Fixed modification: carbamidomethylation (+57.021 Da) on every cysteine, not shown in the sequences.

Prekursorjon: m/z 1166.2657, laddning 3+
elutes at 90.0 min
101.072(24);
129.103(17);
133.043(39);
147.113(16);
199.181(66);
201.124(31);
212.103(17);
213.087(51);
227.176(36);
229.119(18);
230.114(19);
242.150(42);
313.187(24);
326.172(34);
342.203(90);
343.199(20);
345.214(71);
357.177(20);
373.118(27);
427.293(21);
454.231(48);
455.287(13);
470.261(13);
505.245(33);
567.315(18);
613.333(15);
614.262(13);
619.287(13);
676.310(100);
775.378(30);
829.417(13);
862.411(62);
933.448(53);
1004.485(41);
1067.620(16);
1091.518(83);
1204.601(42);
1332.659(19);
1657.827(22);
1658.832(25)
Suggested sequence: LIDIQEK(+114.04)IQALQTACPDLQLSAASVGNCPTK (99%)
Monoisotopic mass: 3495.7702 Da | Error: +1.5 ppm | Share of listed intensity explained: 99% | Backbone bonds with an ion: 17 of 30 | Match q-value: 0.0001 | Protein's organism: Homo sapiens | Neutral mass: 3495.775 Da | Stretches of unproven order: Q5-I8, Q9-C15, P16-L18, P29-T30
Explained peaks: 101.072 is imm(Q) | 129.103 is y1-H2O | 133.043 is imm(C(cam)) | 147.113 is y1 | 199.181 is a2 | 201.124 is internal LS | 212.103 is internal QT-H2O | 213.087 is internal PD | 227.176 is b2 | 229.119 is internal ID | 230.114 is internal QT | 242.150 is internal IQ | 313.187 is internal IQA | 326.172 is internal PDL | 342.203 is b3 | 343.199 is internal LQT | 345.214 is y3 | 357.177 is internal DIQ | 373.118 is internal CPD | 427.293 is a4 | 454.231 is internal PDLQ | 455.287 is b4 | 470.261 is internal IDIQ | 505.245 is y4 | 567.315 is internal PDLQL | 613.333 is internal IQEK(+114.04) | 619.287 is y5 | 676.310 is y6 | 775.378 is y7 | 829.417 is y16++ | 862.411 is y8 | 933.448 is y9 | 1004.485 is y10 | 1067.620 is b8 | 1091.518 is y11 | 1204.601 is y12 | 1332.659 is y13 | 1657.827 is y16 | 1658.832 is y16 13C

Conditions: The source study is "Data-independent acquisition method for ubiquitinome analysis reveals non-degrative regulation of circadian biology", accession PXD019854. The origin of the sample is Homo sapiens. The sample: strain: U2OS; material: cells; treatment: MG132 (proteasome inhibitor); dose: 10 µM; time: 4 h; medium: DMEM with 10% fetal bovine serum; extract: diGly (K-ε-GG) antibody enrichment; fraction: pool P2. The peptides come from proteins digested with trypsin. Spectra were acquired by HCD fragmentation; the instrument was Q Exactive.